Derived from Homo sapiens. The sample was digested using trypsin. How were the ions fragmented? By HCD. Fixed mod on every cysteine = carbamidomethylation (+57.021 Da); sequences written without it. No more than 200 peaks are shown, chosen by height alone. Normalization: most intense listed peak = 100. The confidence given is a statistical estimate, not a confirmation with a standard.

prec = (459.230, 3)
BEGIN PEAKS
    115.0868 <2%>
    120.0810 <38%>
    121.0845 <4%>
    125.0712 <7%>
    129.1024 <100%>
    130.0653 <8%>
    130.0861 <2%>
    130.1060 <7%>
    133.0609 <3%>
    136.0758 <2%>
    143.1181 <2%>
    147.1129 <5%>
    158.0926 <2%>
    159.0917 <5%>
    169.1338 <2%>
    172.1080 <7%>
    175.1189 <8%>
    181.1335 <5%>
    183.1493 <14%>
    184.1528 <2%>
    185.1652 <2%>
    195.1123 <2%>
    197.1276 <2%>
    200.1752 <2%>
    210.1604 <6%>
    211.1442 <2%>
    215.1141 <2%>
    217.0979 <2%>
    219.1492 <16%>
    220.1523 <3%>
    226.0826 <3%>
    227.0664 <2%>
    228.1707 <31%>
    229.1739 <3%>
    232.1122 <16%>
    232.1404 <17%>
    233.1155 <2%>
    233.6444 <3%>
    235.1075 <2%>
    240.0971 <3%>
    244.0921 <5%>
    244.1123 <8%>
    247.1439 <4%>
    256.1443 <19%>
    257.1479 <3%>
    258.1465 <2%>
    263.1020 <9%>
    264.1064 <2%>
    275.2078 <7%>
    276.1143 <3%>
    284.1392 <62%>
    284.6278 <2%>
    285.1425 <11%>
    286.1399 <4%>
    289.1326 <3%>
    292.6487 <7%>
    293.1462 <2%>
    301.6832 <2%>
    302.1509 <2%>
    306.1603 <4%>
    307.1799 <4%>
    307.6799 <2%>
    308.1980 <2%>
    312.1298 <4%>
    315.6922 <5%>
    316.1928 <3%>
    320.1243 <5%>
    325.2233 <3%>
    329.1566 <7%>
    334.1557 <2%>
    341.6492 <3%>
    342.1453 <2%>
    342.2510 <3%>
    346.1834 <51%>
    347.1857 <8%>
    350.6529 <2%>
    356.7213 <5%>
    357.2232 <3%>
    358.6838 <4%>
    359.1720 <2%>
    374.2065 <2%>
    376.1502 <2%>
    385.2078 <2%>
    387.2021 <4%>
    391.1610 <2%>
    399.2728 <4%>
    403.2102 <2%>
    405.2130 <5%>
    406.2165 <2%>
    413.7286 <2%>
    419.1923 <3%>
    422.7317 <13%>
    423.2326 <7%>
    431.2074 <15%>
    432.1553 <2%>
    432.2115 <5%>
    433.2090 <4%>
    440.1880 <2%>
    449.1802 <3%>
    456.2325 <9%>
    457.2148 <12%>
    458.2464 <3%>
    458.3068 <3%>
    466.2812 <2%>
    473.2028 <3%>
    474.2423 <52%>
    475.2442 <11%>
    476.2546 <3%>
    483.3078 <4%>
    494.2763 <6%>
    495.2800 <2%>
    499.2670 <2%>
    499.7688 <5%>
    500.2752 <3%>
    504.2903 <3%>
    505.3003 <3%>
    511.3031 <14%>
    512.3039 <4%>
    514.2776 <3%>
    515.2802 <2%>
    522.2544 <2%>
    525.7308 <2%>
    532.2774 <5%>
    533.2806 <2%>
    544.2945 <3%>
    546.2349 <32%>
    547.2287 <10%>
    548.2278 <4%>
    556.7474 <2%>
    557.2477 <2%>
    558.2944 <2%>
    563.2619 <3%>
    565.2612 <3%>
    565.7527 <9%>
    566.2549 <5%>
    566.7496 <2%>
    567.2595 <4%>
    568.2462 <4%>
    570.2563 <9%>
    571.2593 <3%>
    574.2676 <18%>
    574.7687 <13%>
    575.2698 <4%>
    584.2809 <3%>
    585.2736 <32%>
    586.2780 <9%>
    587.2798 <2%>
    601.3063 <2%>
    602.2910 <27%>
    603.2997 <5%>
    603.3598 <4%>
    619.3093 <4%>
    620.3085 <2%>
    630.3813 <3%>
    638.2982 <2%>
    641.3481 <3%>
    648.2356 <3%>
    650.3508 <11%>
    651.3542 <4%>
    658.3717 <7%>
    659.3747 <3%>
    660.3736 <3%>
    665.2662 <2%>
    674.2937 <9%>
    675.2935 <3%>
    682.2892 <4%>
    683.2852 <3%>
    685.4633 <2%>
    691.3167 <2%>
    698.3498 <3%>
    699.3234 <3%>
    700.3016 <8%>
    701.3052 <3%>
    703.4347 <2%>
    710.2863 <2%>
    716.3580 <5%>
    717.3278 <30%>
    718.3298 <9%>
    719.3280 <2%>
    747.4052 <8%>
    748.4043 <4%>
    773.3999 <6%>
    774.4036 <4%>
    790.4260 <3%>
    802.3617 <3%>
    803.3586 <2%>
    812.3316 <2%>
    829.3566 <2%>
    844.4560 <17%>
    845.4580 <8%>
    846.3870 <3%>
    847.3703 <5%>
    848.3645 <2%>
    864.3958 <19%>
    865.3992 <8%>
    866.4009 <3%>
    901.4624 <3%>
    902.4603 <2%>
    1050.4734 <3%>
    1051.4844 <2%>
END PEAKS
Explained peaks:
mz,ion
120.0810,imm. F
121.0845,imm. F M+1
158.0926,y1-NH3
159.0917,imm. W
169.1338,VP-CO internal
175.1189,y1
197.1276,VP internal
200.1752,a2
210.1604,b2-H2O
211.1442,b2-NH3
215.1141,y2-NH3
228.1707,b2
229.1739,b2 M+1
232.1404,y2
235.1075,FD-CO internal
244.0921,DQ internal
256.1443,PW-CO internal
257.1479,PW-CO internal M+1
263.1020,FD internal
264.1064,FD internal M+1
284.1392,PW internal
285.1425,PW internal M+1
306.1603,WF-CO internal
308.1980,b3-NH3
325.2233,b3
329.1566,y3-NH3
334.1557,WF internal
346.1834,y3
347.1857,y3 M+1
350.6529,y6-NH3^2+
387.2021,b6^2+
391.1610,FDQ internal
431.2074,PWF internal
432.2115,PWF internal M+1
449.1802,WFD internal
456.2325,y4-H2O
457.2148,y4-NH3
474.2423,y4
475.2442,y4 M+1
483.3078,a4
494.2763,b4-NH3
495.2800,b4-NH3 M+1
511.3031,b4
512.3039,b4 M+1
546.2349,PWFD internal
565.2612,y9-H2O^2+
565.7527,y9-NH3^2+
566.2549,y9-NH3^2+ M+1
574.2676,y9^2+
574.7687,y9^2+ M+1
575.2698,y9^2+ M+2
585.2736,y5-NH3
586.2780,y5-NH3 M+1
587.2798,y5-NH3 M+2
641.3481,b5-NH3
658.3717,b5
659.3747,b5 M+1
674.2937,PWFDQ internal
675.2935,PWFDQ internal M+1
699.3234,y6-H2O
700.3016,y6-NH3
701.3052,y6-NH3 M+1
717.3278,y6
718.3298,y6 M+1
719.3280,y6 M+2
773.3999,b6
774.4036,b6 M+1
846.3870,y7-H2O
847.3703,y7-NH3
864.3958,y7
865.3992,y7 M+1
866.4009,y7 M+2
901.4624,b7
902.4603,b7 M+1
1050.4734,y8
1051.4844,y8 M+1
Possible sequences:
1. KVPWFDQQNGR isolated at M+1, good, 90%
Intensity explained: 55% | Bond coverage: 9 of 10 | Species: Homo sapiens | Residues the ladder does not order: K1-V2